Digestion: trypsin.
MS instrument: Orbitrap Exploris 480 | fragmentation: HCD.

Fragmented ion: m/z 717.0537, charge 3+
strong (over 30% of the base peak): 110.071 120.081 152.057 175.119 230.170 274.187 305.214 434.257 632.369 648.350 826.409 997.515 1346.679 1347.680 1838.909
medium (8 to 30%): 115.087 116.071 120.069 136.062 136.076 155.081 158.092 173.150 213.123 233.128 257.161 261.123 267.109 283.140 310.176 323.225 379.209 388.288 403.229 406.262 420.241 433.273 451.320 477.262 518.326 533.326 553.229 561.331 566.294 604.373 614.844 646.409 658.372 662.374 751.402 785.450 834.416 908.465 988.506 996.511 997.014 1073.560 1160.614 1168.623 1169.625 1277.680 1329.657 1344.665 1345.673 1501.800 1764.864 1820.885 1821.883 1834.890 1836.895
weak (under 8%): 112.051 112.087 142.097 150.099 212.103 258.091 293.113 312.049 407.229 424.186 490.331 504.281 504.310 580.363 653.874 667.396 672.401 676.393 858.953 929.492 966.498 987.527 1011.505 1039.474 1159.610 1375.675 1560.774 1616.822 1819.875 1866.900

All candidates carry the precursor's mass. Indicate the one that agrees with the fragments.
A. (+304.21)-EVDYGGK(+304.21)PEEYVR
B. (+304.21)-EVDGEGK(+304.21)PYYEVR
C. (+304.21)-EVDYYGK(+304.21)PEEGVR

It's B: (+304.21)-EVDGEGK(+304.21)PYYEVR.

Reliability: very high
Interpreted peaks: y1 175.119; y2 274.187; y3 403.229; y4 566.294; y6 826.409; y8 2+ 658.372; y10 1501.800; y10 2+ 751.402; y11 1616.822; b1 434.257; b2 533.326; b3 648.350; b5 834.416; b7 2+ 662.374; y1-NH3 158.092; y2-NH3 257.161; a1 406.262; PYY internal 424.186; PYYE internal 553.229; GEGK(+304.21) internal 676.393; imm R-NH3 112.087; imm Y 136.076; cleaved tag 305.214